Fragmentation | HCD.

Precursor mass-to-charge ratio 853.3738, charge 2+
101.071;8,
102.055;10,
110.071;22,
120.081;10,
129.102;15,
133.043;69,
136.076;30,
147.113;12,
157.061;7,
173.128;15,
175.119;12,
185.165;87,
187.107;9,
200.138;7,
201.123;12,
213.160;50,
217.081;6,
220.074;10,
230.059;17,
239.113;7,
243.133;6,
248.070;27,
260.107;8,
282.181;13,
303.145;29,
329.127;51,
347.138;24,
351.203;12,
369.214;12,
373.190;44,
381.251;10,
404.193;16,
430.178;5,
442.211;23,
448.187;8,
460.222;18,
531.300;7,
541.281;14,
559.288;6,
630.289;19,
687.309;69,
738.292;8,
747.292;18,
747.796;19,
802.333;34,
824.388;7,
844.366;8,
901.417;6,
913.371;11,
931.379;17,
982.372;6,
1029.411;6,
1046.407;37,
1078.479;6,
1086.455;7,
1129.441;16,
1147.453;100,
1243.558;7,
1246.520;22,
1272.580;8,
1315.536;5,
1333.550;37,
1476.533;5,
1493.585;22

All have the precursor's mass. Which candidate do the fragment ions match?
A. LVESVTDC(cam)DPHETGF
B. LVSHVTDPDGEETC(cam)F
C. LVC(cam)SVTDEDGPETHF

C, peptide LVC(cam)SVTDEDGPETHF. The number of matched b and y ions is 5 for A, 3 for B and 16 for C.

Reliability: 99%
Assigned peaks: y2 303.15, y3 404.19, y5 630.29, y6 687.31, y7 802.33, y8 931.38, y9 1046.41, y10 1147.45, y11 1246.52, y12 1333.55, y13 1493.59, y13^2 747.29, b2 213.16, b3 373.19, b4 460.22, b5 559.29, y8-H2O 913.37, y10-H2O 1129.44, y12-H2O 1315.54, y13-H2O^2 738.29, b4-H2O 442.21, b5-H2O 541.28, a2 185.17, parent-H2O^2 844.37, internal VT-CO 173.13, internal SV 187.11, internal VT 201.12, internal TD 217.08, internal C(cam)S-CO 220.07, internal C(cam)S-H2O 230.06, internal TH 239.11, internal C(cam)S 248.07, internal VC(cam) 260.11, internal VC(cam)S-H2O 329.13, internal VC(cam)S 347.14, internal C(cam)SVT 448.19, imm. E 102.06, imm. H 110.07, imm. F 120.08, imm. C(cam) 133.04, y13^2 isotope 747.80